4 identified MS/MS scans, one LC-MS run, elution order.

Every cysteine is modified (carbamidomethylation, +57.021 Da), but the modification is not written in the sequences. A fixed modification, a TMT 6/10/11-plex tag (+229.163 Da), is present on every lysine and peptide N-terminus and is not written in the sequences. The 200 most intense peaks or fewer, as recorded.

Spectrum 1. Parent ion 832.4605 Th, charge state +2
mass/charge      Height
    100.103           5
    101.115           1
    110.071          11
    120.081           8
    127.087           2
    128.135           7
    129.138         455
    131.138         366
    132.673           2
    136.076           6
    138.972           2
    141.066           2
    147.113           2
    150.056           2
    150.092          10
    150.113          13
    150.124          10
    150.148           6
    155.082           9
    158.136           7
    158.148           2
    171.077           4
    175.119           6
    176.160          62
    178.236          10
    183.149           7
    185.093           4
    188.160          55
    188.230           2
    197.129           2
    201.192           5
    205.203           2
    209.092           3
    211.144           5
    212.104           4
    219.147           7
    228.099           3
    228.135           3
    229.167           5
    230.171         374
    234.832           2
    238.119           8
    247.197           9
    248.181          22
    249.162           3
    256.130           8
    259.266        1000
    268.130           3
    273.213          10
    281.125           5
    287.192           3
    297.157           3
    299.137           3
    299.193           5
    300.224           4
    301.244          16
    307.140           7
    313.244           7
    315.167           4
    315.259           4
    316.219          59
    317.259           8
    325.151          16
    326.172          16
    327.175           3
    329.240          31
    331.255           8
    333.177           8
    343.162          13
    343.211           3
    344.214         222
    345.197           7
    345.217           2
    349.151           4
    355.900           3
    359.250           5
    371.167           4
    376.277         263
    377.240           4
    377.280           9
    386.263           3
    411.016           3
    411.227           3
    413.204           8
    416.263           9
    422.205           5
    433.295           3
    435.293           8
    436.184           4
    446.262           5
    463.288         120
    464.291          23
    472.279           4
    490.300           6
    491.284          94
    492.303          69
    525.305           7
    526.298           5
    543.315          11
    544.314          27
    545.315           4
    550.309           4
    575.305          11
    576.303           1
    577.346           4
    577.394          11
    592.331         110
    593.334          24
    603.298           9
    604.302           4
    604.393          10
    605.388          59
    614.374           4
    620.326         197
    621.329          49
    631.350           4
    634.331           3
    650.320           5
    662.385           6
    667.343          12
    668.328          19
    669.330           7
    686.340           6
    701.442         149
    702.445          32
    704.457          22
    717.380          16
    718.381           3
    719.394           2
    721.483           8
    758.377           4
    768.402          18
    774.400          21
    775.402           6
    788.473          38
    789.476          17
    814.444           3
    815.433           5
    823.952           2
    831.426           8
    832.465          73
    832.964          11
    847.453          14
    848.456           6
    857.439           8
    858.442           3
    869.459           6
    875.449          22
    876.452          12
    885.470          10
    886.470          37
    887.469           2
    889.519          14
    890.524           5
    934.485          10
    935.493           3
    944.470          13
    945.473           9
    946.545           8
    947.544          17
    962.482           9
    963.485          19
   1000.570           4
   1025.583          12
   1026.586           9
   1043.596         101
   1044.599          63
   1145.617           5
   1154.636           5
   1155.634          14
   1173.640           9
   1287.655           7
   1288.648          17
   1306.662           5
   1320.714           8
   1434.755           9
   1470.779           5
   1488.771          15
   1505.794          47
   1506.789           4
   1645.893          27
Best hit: NFEPGTSPLDK via the M+1 peak
Estimated probability: 99%
Could also be: nothing close
Calculated monoisotopic mass: 1661.9030 Da
Share of listed intensity explained: 60%
Cleavages seen: 9 of 10
Order taken from the database: L9-D10
Ions assigned:
imm F	120.081
PG-CO internal	127.087
tag reporter	128.135
tag reporter	129.138
tag reporter	131.138
PG internal	155.082
PL-CO internal	183.149
SP internal	185.093
PL internal	211.144
cleaved tag	230.171
PGT-H2O internal	238.119
PGT internal	256.130
a1+	316.219
PLD internal	326.172
PLD internal M+1	327.175
PGTS internal	343.162
b1+	344.214
b1+ M+1	345.217
y1-NH3+	359.250
y1+	376.277
y1+ M+1	377.280
SPLD internal	413.204
a2+	463.288
a2+ M+1	464.291
b2+	491.284
a3+	592.331
a3+ M+1	593.334
b3-NH3+	603.298
b3-NH3+ M+1	604.302
y3+	604.393
b3+	620.326
b3+ M+1	621.329
y4+	701.442
y4+ M+1	702.445
b4+	717.380
b4+ M+1	718.381
b5+	774.400
b5+ M+1	775.402
y5+	788.473
y5+ M+1	789.476
a6+	847.453
a6+ M+1	848.456
b6-H2O+	857.439
b6-H2O+ M+1	858.442
b6+	875.449
b6+ M+1	876.452
y6+	889.519
y6+ M+1	890.524
a7+	934.485
a7+ M+1	935.493
b7-H2O+	944.470
b7-H2O+ M+1	945.473
y7+	946.545
y7+ M+1	947.544
b7+	962.482
b7+ M+1	963.485
y8-H2O+	1025.583
y8-H2O+ M+1	1026.586
y8+	1043.596
y8+ M+1	1044.599
y9-H2O+	1154.636
y9-H2O+ M+1	1155.634
b10+	1287.655
b10+ M+1	1288.648

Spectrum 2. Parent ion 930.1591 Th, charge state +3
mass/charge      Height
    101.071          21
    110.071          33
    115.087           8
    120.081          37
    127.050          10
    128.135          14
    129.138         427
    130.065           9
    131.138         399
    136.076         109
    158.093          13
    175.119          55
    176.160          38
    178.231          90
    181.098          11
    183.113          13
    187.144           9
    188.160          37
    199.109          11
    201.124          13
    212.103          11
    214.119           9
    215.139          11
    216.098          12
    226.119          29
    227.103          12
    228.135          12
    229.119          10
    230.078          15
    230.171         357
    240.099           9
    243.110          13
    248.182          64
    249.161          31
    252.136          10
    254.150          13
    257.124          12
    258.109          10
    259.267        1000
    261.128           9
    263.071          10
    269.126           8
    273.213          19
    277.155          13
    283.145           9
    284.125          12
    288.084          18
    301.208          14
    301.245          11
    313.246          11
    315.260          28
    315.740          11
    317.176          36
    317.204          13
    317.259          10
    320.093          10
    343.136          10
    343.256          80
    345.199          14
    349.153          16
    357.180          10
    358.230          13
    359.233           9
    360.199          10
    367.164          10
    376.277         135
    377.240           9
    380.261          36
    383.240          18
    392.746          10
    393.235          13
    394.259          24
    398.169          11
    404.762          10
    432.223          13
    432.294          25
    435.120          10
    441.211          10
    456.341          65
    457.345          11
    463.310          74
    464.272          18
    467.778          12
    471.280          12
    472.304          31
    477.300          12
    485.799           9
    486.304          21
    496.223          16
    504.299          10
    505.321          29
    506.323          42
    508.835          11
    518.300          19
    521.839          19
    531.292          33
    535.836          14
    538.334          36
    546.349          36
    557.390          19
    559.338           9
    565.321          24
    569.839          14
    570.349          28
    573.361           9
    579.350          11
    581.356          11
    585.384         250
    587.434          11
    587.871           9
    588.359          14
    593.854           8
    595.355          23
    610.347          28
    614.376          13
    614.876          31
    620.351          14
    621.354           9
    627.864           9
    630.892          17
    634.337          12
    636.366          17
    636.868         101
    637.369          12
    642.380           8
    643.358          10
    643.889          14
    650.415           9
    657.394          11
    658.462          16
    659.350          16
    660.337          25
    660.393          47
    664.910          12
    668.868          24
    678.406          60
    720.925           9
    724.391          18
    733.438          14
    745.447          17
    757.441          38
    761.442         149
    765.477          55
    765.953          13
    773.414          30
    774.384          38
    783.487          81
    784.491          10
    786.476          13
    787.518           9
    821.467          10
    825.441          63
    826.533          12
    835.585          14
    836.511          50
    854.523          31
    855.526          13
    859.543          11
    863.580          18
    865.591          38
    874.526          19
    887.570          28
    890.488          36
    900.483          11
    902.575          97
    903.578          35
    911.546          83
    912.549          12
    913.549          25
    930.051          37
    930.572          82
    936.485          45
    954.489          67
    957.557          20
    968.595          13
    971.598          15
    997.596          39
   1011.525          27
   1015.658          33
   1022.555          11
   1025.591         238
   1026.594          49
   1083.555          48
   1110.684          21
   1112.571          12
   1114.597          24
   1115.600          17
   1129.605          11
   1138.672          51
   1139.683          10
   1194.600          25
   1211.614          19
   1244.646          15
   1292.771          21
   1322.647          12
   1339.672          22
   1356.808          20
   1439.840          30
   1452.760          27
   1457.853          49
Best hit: AKEM[Oxidation]TVSN[Deamidated]IQQFYLEVQER
Estimated probability: 85%
Could also be: nothing close
Calculated monoisotopic mass: 2787.4519 Da
Share of listed intensity explained: 26%
Cleavages seen: 15 of 18
Order taken from the database: V6-N8, Q17-E18
Ions assigned:
imm Q	101.071
imm F	120.081
tag reporter	128.135
tag reporter	129.138
tag reporter	131.138
imm Y	136.076
y1-NH3+	158.093
y1+	175.119
cleaved tag	230.171
a1+	273.213
b1+	301.208
b3++	394.259
y3+	432.223
b4++	467.778
b5++	518.300
y4+	531.292
b2+	658.462
y5+	660.337
b8++	668.868
y6+	773.414
b3+	787.518
y7+	936.485
b5-CH4SO+	971.598
y8+	1083.555
b15++	1129.605
y9-NH3+	1194.600
y9+	1211.614
y18++	1244.646
y10-NH3+	1322.647
y10+	1339.672
y11+	1452.760

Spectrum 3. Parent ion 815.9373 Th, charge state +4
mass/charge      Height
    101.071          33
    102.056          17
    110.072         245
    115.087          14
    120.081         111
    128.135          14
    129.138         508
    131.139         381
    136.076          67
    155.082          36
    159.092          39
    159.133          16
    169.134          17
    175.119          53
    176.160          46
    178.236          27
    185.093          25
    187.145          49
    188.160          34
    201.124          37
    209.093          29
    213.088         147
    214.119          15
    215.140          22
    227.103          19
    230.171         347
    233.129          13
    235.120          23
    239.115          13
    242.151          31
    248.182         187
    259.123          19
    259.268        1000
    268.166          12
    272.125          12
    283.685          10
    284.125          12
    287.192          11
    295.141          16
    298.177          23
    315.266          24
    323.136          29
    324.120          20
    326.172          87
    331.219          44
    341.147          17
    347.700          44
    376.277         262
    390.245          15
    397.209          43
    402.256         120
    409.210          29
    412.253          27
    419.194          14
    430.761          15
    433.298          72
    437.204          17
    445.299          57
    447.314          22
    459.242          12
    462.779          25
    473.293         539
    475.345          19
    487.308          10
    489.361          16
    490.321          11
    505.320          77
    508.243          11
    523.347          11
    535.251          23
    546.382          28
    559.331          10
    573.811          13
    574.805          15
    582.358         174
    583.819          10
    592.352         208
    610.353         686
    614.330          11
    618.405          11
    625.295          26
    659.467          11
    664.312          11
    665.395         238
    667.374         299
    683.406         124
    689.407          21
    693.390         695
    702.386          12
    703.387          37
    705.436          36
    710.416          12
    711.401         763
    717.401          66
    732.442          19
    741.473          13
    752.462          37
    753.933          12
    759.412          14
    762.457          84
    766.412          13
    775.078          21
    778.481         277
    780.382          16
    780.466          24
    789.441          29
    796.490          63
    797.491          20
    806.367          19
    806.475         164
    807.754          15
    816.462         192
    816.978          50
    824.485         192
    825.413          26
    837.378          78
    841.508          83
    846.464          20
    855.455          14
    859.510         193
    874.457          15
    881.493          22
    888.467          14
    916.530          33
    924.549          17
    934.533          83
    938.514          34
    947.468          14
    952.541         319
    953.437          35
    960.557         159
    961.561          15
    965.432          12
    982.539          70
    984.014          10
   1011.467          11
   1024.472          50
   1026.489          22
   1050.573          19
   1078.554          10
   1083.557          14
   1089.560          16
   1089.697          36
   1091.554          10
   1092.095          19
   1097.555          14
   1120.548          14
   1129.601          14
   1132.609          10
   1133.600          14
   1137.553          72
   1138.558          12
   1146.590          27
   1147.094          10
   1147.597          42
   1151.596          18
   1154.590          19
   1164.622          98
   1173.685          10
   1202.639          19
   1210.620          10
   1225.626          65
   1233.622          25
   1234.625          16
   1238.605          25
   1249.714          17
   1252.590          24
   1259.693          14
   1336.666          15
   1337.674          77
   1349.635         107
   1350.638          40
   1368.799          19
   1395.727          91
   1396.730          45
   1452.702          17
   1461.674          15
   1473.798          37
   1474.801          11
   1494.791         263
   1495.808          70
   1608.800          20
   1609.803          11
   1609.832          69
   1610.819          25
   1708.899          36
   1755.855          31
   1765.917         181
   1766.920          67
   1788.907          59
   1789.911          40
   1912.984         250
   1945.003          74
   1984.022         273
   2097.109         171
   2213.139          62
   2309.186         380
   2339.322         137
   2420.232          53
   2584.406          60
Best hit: TAAHTIQPDIAFGVDVGIAGDTPGISEK with a sodium ion in place of a proton (+21.982 Da); the site is not settled
Estimated probability: 90%
Could also be: nothing close
Ions assigned:
imm Q	101.071
imm E	102.056
imm H	110.072
imm F	120.081
tag reporter	128.135
tag reporter	129.138
tag reporter	131.139
PG internal	155.082
PD-CO internal	185.093
TI-CO internal	187.145
IS internal	201.124
PD internal	213.088
TI internal	215.140
cleaved tag	230.171
HT internal	239.115
IQ internal	242.151
PGI internal	268.166
GVD internal	272.125
PDI internal	326.172
b1+	331.219
QPD internal	341.147
y1+	376.277
PDIA internal	397.209
b2+	402.256
FGVD internal	419.194
a3+	445.299
b3+	473.293
y2-H2O+	487.308
y2+	505.320
b9-H2O++	573.811
a4+	582.358
y3+	592.352
b4+	610.353
a5+	683.406
b5-H2O+	693.390
y4+	705.436
b5+	711.401
y5+	762.457
a6+	796.490
a6+ M+1	797.491
b6-H2O+	806.475
b6+	824.485
y6+	859.510
y16-H2O++	874.457
a7+	924.549
b7-H2O+	934.533
b7+	952.541
y7+	960.557
y7+ M+1	961.561
y9-NH3+	1137.553
y9-NH3+ M+1	1138.558
y21-NH3++	1146.590
y21-NH3++ M+1	1147.094
b9-NH3+	1147.597
y9+	1154.590
b9+	1164.622
y22-NH3++	1210.620
y10+	1225.626
b10-H2O+	1259.693
y12+	1395.727
y12+ M+1	1396.730
y13+	1494.791
y14+	1609.832
y15+	1708.899
y16+	1765.917
y16+ M+1	1766.920
y17+	1912.984
y18+	1984.022
y19+	2097.109
y21+	2309.186
y22-NH3+	2420.232

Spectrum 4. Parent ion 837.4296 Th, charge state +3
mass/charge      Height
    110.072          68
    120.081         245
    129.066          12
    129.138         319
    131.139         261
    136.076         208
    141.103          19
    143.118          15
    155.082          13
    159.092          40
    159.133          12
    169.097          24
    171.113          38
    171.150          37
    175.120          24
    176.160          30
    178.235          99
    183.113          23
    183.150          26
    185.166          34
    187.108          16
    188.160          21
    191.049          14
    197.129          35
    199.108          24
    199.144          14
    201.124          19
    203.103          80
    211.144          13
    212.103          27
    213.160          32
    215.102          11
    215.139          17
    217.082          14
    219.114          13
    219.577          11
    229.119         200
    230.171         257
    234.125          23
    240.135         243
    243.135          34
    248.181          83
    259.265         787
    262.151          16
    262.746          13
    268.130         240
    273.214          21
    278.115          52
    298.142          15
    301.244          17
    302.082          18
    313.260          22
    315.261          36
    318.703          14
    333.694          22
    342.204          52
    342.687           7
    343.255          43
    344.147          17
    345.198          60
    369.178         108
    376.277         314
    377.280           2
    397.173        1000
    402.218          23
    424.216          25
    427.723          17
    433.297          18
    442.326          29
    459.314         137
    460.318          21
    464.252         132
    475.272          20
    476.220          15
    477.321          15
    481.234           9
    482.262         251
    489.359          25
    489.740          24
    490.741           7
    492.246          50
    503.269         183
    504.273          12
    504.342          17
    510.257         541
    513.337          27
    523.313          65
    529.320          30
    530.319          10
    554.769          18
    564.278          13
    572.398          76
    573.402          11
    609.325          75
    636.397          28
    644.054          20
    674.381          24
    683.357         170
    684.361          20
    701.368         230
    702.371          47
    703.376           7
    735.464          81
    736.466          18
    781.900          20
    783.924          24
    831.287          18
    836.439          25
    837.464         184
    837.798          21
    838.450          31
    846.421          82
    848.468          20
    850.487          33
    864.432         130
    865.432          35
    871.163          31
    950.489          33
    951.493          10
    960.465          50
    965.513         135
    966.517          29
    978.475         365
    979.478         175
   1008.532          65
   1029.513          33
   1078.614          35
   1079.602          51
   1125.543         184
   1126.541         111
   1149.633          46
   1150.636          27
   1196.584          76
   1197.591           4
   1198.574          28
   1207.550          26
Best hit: DGTPTYNFAVAIDDYLM[Oxidation]K via the M+2 peak
Estimated probability: 99%
Could also be: nothing close
Calculated monoisotopic mass: 2507.2660 Da
Share of listed intensity explained: 43%
Cleavages seen: 12 of 17
Order taken from the database: P4-T5, V10-I12, D13-Y15
Ions assigned:
imm F	120.081
tag reporter	129.138
tag reporter	131.139
imm Y	136.076
cleaved tag	230.171
y3++	318.703
IDD internal	344.147
b1+	345.198
y1+	376.277
y1+ M+1	377.280
b2+	402.218
y2-CH4SO+	459.314
y2-CH4SO+ M+1	460.318
a3+	475.272
b3+	503.269
b3+ M+1	504.273
y2+	523.313
y3-CH4SO+	572.398
y3-CH4SO+ M+1	573.402
y3+	636.397
b5-H2O+	683.357
b5-H2O+ M+1	684.361
b5+	701.368
b5+ M+1	702.371
b5+ M+2	703.376
y4-CH4SO+	735.464
y4-CH4SO+ M+1	736.466
a6+	836.439
b6-H2O+	846.421
y5-CH4SO+	850.487
b6+	864.432
b6+ M+1	865.432
b7-H2O+	960.465
y6-CH4SO+	965.513
y6-CH4SO+ M+1	966.517
b7+	978.475
b7+ M+1	979.478
y6+	1029.513
b8+	1125.543
b8+ M+1	1126.541
y8-CH4SO+	1149.633
y8-CH4SO+ M+1	1150.636
b9+	1196.584
b9+ M+1	1197.591

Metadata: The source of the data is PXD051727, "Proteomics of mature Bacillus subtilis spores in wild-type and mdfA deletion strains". Sample source (organism): Bacillus subtilis PY79. Sample details: strain: PY79; material: mature spores; extract: high pH reversed-phase peptide fraction; fraction: 4. Enzyme: trypsin. Mass spectrometer used: Orbitrap Fusion.